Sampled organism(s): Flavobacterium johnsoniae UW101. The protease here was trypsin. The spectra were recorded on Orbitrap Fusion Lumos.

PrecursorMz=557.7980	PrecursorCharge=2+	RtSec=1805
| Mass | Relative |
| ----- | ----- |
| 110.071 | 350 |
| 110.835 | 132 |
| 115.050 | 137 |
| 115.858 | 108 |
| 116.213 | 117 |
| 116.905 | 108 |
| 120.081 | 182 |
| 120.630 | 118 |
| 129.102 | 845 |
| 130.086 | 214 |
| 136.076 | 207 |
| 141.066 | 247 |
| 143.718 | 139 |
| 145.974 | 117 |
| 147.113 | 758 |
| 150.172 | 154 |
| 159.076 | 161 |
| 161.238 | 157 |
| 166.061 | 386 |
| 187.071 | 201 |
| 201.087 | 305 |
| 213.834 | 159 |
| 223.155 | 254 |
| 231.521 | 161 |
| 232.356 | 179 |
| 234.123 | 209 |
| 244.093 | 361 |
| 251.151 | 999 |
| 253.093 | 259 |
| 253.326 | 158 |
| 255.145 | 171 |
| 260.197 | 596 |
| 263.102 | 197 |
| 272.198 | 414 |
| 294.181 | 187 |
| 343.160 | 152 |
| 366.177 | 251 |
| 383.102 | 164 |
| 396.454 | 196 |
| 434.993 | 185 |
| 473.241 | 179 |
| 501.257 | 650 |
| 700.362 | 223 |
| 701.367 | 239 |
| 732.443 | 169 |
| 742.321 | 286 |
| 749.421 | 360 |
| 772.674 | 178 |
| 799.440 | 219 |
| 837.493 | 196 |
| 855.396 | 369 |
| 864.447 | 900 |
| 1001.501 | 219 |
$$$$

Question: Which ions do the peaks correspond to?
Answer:
110.07: H immonium
120.08: F immonium
129.10: y1-H2O
130.09: y1-NH3
147.11: y1
223.16: a2
251.15: b2
253.09: internal HD
260.20: y2
263.10: internal DF
343.16: internal IND
366.18: b3
501.26: y8++
749.42: y6
855.40: b7
864.45: y7
1001.50: y8

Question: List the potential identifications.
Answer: LHDFINDLK
Estimated confidence: almost certain, 99%

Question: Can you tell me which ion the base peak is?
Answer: The peak at m/z 251.151 is assigned to b2, which represents the first 2 residues (LH), charge 1+.

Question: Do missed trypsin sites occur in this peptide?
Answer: Zero missed sites.

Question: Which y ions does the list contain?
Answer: y1, y2, y6, y7 and y8.